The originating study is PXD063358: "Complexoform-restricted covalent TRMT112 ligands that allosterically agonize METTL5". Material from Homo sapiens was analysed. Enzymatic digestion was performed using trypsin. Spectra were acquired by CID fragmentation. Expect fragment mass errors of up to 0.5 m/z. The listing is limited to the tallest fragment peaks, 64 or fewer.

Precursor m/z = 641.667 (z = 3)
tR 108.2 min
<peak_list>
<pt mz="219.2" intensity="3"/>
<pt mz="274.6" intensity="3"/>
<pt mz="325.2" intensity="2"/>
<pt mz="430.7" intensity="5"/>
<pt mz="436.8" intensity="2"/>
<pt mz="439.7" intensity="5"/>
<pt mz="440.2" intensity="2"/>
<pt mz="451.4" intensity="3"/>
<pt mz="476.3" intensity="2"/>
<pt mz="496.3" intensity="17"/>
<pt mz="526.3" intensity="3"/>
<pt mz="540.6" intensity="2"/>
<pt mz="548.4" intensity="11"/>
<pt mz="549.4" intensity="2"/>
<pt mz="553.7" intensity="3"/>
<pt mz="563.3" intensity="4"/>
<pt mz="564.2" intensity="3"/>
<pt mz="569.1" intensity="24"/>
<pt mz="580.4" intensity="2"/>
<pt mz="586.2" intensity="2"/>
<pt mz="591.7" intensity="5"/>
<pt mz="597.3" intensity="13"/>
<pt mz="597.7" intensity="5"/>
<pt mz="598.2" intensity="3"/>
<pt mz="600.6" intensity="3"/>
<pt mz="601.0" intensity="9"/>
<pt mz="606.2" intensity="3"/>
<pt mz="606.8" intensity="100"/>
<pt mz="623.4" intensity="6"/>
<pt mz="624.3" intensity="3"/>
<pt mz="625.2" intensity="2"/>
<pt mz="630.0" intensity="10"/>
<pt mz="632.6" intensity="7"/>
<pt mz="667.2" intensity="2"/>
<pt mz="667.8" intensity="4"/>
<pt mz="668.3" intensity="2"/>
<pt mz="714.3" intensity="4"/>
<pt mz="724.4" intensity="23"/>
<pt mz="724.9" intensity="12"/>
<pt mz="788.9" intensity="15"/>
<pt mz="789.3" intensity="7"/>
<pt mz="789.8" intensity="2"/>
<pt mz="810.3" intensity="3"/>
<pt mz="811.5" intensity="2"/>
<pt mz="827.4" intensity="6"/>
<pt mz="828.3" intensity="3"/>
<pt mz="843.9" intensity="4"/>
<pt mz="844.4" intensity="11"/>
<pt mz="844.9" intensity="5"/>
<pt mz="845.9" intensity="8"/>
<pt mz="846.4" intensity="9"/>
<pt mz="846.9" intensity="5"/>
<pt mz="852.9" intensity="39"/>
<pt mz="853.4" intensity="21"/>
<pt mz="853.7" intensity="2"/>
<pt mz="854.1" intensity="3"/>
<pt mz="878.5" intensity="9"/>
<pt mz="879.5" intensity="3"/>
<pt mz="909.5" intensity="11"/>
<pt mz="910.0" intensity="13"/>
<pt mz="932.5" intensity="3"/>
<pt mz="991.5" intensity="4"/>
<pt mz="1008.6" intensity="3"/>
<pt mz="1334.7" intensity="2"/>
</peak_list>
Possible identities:
1) [TMTpro]-ELTTEIDNNIEQIS (90%)
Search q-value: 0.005 | From protein: Keratin, type I cytoskeletal 10 (KRT10, P13645) | Position in protein: 346-359 | Taxon: Homo sapiens | Termini: one end was not made by the enzyme
Peak identities: 219.2 = y2, 476.3 = y4, 496.3 = b6^2, 553.7 = b7^2, 606.8 = b13^3, 667.8 = b9^2, 724.4 = b10^2, 788.9 = b11^2, 844.4 = b12-H2O^2 or b12-NH3^2, 852.9 = b12^2, 878.5 = b5, 879.5 = b5 13C, 909.5 = b13^2, 932.5 = y8, 991.5 = b6, 1334.7 = b9